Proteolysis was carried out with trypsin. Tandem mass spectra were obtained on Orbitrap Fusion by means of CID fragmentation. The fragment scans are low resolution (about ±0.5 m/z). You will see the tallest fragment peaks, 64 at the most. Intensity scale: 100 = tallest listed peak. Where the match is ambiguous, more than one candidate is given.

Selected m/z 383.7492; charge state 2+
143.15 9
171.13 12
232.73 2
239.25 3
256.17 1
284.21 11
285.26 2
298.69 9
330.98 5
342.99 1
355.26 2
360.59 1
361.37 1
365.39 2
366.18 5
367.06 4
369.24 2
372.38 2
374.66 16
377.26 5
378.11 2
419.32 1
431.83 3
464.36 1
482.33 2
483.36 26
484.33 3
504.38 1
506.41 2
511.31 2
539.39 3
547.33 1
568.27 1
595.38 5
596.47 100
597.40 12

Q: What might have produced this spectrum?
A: GILVQTK(+8.01) (very high)

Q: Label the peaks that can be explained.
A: 596.47 (y5), 483.36 (y4), 374.66 (p-H2O^2), 597.40 (y5 M+1), 171.13 (b2), 284.21 (b3), 143.15 (a2), 298.69 (y5^2), 595.38 (b6-NH3), 484.33 (y4 M+1), 239.25 (y2-NH3)

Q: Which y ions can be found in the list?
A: y4 and y5.

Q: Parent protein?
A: Histone H1.2 (H1-2, P15864), residues 91 to 97.